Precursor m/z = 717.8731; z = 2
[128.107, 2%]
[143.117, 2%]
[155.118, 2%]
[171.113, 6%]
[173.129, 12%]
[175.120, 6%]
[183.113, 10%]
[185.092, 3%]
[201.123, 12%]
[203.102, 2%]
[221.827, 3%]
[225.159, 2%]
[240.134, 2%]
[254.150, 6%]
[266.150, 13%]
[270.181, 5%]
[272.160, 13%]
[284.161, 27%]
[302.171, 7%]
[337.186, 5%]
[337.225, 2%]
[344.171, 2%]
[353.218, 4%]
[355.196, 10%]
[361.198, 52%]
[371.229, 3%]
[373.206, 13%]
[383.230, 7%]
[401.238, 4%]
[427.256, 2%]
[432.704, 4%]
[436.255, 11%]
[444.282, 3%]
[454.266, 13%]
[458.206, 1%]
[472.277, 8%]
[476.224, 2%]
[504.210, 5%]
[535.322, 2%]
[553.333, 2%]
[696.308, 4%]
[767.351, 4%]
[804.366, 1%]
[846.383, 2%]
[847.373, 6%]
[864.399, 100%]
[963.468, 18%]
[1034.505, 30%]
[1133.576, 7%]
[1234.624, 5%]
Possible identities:
1. VTTVAVPAGYDWR, firm, 99%
Formula: C66H99N17O19 | Theoretical neutral mass: 1433.7303 Da | Protein match: Alanine--glyoxylate aminotransferase (AGXT, P21549) | Stretches of unproven order: V1-T2, G9-Y10
Labelled peaks: 143.117 internal-VA-CO; 171.113 internal-VA; 173.129 a2+; 175.120 y1+; 183.113 b2-H2O+; 185.092 internal-TT-H2O; 201.123 b2+; 203.102 internal-TT; 254.150 internal-TVA-H2O; 270.181 internal-VAV; 272.160 internal-TVA; 284.161 b3-H2O+; 302.171 b3+; 344.171 y2-NH3+; 361.198 y2+; 371.229 internal-TVAV; 373.206 internal-TTVA; 383.230 b4-H2O+; 401.238 b4+; 432.704 y7++; 444.282 a5+; 454.266 b5-H2O+; 472.277 b5+; 476.224 y3+; 504.210 internal-PAGYD; 553.333 b6-H2O+; 696.308 y5+; 767.351 y6+; 846.383 y7-H2O+; 847.373 y7-NH3+; 864.399 y7+; 963.468 y8+; 1034.505 y9+; 1133.576 y10+; 1234.624 y11+

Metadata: Sample from Homo sapiens. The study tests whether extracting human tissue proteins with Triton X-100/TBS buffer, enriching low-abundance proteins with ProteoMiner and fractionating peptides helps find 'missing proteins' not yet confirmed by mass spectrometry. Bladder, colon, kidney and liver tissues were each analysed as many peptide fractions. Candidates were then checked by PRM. The sample: material: liver tissue; method: LC-MS/MS, Q Exactive HF. Fragmentation was carried out by HCD.